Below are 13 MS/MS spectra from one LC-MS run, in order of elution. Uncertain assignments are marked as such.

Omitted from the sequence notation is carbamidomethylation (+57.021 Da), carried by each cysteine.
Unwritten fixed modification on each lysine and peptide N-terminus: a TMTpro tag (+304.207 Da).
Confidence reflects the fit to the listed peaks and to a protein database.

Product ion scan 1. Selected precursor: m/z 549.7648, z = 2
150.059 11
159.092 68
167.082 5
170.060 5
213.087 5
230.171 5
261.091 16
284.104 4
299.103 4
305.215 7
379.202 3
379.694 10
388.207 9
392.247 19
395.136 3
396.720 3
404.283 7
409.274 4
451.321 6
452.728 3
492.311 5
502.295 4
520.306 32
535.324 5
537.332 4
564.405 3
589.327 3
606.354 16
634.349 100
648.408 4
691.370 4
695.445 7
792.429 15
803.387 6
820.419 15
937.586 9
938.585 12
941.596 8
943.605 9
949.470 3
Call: not identified

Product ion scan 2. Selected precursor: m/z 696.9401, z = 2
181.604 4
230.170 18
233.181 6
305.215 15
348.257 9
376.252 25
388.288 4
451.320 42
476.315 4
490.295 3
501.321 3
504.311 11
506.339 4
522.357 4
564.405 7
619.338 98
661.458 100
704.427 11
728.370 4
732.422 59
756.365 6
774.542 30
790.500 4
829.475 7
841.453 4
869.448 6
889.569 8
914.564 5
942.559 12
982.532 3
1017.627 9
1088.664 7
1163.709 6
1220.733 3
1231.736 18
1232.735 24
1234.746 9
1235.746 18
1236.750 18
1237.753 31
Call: AQDLPLK
Probability: 90%
PTMs: only the fixed ones
Chemical formula: C51[13C]14H111N11[15N]4O17
Mass error: +1.7 ppm
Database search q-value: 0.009
Protein's organism: Mus musculus
Peak annotations:
661.458: y3
619.338: b3
732.422: b4
451.320: y1
774.542: y4
376.252: b1
305.215: tag ion
942.559: b6
504.311: b2
704.427: a4
348.257: a1
1017.627: y6
889.569: y5
829.475: b5
564.405: y2
914.564: a6
476.315: a2

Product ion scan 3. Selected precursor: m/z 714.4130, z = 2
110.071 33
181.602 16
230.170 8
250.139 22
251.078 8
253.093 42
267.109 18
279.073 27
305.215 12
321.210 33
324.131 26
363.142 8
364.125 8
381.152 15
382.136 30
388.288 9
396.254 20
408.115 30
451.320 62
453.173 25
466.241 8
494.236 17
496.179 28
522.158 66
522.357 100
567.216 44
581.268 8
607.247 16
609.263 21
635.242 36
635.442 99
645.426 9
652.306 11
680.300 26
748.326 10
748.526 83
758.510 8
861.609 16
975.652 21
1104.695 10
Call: unknown

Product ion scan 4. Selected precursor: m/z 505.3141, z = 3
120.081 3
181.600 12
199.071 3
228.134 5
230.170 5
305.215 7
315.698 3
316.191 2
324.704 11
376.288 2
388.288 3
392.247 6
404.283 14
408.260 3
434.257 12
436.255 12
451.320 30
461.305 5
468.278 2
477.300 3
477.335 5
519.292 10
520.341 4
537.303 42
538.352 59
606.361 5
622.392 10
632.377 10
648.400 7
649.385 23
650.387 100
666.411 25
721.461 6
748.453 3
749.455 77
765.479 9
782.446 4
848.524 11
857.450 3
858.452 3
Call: none found

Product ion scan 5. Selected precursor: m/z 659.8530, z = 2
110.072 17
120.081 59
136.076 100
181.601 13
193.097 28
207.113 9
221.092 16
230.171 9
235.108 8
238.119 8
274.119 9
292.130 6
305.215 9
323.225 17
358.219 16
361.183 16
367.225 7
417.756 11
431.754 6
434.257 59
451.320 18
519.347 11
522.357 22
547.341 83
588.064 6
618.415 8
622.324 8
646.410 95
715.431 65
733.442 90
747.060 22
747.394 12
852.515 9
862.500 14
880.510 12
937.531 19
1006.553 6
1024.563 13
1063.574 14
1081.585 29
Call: unidentified

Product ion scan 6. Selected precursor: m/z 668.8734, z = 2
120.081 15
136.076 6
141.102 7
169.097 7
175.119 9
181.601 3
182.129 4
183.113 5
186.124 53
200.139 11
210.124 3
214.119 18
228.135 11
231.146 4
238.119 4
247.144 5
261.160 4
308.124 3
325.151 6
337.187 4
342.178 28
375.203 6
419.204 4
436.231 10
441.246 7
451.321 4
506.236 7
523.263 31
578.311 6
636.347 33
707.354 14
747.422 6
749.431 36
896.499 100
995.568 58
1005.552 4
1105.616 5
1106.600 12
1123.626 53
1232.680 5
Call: no peptide assigned

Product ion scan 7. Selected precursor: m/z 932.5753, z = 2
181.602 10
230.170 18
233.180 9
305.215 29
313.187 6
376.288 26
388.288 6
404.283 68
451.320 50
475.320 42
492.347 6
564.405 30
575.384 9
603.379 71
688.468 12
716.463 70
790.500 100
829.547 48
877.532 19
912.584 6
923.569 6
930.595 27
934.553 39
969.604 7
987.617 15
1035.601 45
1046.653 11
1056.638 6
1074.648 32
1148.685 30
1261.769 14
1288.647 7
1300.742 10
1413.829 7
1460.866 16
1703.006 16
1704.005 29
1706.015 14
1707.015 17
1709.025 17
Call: no reliable match

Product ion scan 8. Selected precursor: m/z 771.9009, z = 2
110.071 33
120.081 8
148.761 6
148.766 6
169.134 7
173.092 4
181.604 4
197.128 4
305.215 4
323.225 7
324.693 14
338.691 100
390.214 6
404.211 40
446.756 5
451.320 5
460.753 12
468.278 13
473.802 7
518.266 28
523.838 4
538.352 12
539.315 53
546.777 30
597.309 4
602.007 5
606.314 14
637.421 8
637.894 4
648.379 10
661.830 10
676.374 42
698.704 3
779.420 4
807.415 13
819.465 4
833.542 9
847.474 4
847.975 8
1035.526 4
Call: no peptide assigned

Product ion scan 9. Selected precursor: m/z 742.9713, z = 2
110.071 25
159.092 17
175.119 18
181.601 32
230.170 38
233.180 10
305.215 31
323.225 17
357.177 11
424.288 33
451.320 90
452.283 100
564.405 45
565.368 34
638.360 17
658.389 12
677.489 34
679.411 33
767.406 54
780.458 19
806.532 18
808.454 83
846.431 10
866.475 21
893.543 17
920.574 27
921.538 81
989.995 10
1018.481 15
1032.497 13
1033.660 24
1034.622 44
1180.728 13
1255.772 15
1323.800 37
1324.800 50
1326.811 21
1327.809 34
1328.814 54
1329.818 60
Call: FLNELIK
Probability: 85%
Could also be: FLNELLK (5%)
Mass alone cannot separate the I and L versions.
PTMs: only the fixed ones
Chemical formula: C58[13C]14H119N11[15N]4O17
Mass error: +1.4 ppm
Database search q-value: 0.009
Peak annotations (best match):
452.283: b1
451.320: y1
808.454: b4
921.538: b5
564.405: y2
1034.622: b6
565.368: b2
677.489: y3
679.411: b3
424.288: a1
305.215: tag ion
920.574: y5
1033.660: y6
780.458: a4
806.532: y4
893.543: a5
357.177: int(LNE)

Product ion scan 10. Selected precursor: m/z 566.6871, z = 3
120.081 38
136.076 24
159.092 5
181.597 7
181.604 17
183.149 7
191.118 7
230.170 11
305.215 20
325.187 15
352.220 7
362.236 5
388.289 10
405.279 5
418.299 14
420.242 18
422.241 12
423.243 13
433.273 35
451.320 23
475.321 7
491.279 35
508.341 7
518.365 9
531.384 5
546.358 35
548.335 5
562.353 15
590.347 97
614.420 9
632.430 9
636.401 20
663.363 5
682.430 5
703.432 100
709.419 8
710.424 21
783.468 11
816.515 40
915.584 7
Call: DAVLLVFANK
Probability: 98%
PTMs: only the fixed ones
Chemical formula: C67[13C]14H134N14[15N]4O20
Mass error: +1.3 ppm
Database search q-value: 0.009
Peak annotations:
703.432: b4
590.347: b3
816.515: b5
120.081: immonium F
491.279: b2
451.320: y1
305.215: tag ion
636.401: y3
420.242: b1
562.353: a3
783.468: y4
915.584: b6
548.335: y2-17

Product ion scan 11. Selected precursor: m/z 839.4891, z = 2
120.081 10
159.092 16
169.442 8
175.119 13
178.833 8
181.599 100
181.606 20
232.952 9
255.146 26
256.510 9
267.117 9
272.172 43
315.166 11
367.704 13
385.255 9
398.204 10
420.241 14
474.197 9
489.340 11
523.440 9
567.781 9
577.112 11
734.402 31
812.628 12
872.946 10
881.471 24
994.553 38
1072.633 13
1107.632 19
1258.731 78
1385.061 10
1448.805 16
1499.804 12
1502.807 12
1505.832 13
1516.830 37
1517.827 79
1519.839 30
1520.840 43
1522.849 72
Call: DSVQFLIWIPR
Probability: 99%
PTMs: only the fixed ones
Chemical formula: C74[13C]7H125N17[15N]2O19
Mass error: +3.7 ppm
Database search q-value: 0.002
Protein's organism: Mus musculus
Peak annotations:
1258.731: y10
272.172: y2
994.553: b6
734.402: b4
255.146: y2-17
881.471: b5
1107.632: b7
159.092: immonium W
420.241: b1
1072.633: y8
175.119: y1
315.166: int(SVQ)
120.081: immonium F
385.255: y3

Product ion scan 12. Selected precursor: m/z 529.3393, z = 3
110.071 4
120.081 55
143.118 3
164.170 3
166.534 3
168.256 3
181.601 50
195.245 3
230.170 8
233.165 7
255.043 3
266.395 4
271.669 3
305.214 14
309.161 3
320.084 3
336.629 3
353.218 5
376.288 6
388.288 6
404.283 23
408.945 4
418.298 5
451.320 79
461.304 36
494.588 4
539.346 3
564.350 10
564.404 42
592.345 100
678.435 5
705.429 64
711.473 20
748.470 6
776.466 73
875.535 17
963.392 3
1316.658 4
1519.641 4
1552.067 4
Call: VGMLAVFLK
Probability: 99%
PTMs: only the fixed ones
Chemical formula: C63[13C]14H130N12[15N]4O16S
Mass error: +2.4 ppm
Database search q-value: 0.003
Protein's organism: Mus musculus
Peak annotations:
592.345: b3
451.320: y1
776.466: b5
705.429: b4
120.081: immonium F
564.404: y2
461.304: b2
404.283: b1
711.473: y3
875.535: b6
305.214: tag ion
564.350: a3
376.288: a1
748.470: a5

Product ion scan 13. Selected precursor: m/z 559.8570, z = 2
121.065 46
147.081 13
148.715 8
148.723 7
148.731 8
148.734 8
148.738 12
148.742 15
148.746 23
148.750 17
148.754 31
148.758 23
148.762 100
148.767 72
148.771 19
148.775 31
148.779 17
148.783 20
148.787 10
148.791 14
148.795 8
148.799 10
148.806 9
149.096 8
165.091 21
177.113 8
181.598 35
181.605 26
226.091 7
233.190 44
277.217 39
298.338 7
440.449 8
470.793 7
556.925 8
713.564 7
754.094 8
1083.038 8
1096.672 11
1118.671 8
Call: not identified

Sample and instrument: In terms of species, the sample is from Mus musculus. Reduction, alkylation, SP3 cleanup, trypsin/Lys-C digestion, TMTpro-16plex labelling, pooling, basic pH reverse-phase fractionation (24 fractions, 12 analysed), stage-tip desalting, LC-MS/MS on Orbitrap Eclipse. Recorded for this sample: multiplex: pooled TMTpro-16plex channels of mixed experimental conditions. Proteolysis: trypsin. Instrument: Orbitrap Eclipse (fragmentation by HCD).